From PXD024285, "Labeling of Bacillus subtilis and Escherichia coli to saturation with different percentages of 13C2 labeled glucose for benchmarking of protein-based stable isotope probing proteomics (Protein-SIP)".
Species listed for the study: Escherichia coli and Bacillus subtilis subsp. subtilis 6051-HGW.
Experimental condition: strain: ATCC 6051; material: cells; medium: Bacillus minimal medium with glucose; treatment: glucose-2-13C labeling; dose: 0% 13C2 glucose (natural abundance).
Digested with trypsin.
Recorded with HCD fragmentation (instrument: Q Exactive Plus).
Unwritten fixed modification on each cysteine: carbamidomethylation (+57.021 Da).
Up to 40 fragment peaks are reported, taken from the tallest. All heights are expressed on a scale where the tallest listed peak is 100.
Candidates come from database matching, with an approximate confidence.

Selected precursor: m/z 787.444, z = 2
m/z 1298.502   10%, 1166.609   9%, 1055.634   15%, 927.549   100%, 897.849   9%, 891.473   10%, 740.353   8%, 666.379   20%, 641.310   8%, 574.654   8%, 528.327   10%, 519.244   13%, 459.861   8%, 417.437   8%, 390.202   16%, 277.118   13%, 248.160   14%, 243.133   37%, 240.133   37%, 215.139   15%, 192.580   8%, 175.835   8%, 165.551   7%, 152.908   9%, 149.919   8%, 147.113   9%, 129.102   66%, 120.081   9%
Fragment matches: {"120.081": "imm F", "129.102": "y1-H2O", "147.113": "y1", "215.139": "a2", "243.133": "b2", "248.160": "y2", "277.118": "internal EF", "390.202": "b3", "519.244": "b4", "528.327": "y9^2", "666.379": "y11^2", "927.549": "y8", "1055.634": "y9"}
Peptide: LEFEKPVIELQTK
Est. probability: 0.99
Formula: C73H120N16O22 | Monoisotopic mass: 1572.8763 Da | Bonds covered: 6 of 12 | Organism: Bacillus subtilis